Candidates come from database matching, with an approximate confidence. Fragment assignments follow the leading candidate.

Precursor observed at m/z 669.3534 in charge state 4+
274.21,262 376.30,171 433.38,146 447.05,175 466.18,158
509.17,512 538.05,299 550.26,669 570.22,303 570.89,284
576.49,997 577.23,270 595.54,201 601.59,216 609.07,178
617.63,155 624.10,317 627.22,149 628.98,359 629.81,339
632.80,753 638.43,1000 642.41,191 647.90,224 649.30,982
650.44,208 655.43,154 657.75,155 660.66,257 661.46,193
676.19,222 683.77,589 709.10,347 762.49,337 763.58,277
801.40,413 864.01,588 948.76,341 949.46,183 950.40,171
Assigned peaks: 274.21 y2 +VR, 550.26 y4 +FE, 649.30 y5 +V, 762.49 y6 +L, 948.76 y7 +W, 447.05 b10^3+, 466.18 b11^3+ +G, 538.05 b13^3+ +ES, 864.01 b14^2+ +D, 638.43 b15^3+ +W, 676.19 b16^3+ +L, 709.10 b17^3+ +V, 801.40 b19^3+ +FE, 509.17 b12^3+ or b7^2+, 650.44 y5 isotope
Rank 1: [+229.1629]-ILYRPSGANHGESDWLVFEVR
Confidence: 99%
Modified residues: a TMT 6/10/11-plex tag on the N-terminus | Elemental formula: C119[13C]4H185N32[15N]O34 | Calculated monoisotopic mass: 2673.3866 Da | Error: -0.8 ppm | Explained intensity: 47% | Cleavages seen: 8 of 20 | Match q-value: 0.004 | Taxon: Homo sapiens | Precursor neutral mass: 2673.384 Da | Residues whose order the peaks leave open: I1-H10, E12-S13, F18-E19, V20-R21

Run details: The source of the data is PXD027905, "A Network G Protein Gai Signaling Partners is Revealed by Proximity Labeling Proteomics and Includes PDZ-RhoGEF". Taxon: Homo sapiens. Digestion of the proteins employed trypsin. Fragment spectra were generated by CID and measured on Orbitrap Fusion. MS2 resolution: low (0.5 m/z tolerance).